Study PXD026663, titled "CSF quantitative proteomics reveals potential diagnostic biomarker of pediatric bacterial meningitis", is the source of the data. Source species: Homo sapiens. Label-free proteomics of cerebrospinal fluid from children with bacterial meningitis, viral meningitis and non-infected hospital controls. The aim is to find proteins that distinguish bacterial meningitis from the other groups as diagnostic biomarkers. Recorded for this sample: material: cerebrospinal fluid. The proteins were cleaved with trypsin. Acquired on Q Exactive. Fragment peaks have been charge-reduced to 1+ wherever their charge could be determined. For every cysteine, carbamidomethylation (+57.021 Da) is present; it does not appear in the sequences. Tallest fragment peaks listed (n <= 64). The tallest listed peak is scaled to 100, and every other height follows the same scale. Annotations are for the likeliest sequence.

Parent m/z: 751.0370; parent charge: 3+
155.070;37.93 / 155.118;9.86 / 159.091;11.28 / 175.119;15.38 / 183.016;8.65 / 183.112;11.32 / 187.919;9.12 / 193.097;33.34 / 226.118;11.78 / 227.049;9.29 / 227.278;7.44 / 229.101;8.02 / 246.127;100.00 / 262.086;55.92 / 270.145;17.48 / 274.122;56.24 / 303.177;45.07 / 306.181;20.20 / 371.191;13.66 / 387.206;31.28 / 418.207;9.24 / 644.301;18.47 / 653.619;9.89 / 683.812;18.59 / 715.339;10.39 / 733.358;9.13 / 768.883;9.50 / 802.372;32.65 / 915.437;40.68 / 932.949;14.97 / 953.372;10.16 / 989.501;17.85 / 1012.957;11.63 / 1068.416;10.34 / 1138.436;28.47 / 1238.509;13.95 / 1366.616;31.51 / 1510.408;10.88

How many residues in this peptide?
20 residues.

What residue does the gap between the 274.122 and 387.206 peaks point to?
Taking the difference yields 113.084, in agreement with leucine or isoleucine (L/I), residue mass 113.084.

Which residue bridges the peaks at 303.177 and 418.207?
The two peaks differ by 115.030; this matches asparagine (N) with deamidation, residue mass 115.027.

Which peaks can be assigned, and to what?
m/z 175.119: y1 +R
m/z 303.177: y3 +GA
m/z 418.207: y4 +N[+0.9840]
m/z 715.339: y7 +APE
m/z 802.372: y8 +S
m/z 915.437: y9 +L
m/z 1366.616: y13
m/z 683.812: y13²⁺
m/z 932.949: y17²⁺
m/z 989.501: y18²⁺ +L
m/z 274.122: b2 +CL
m/z 387.206: b3 +L
m/z 644.301: b5 +EQ
m/z 768.883: b13²⁺
m/z 246.127: a2
m/z 371.191: internal-LEQ

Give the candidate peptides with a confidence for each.
CLLEQLKPCHGLSAPEN[+0.9840]GAR
Estimated probability: 0.98

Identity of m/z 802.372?
The ion observed at m/z 802.372 is y8. It represents the last 8 residues (SAPENGAR), charge 1+.

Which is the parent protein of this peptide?
Seizure protein 6 homolog (SEZ6, Q53EL9), residues 830 to 849.

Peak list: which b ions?
b2, b3, b5 and b13.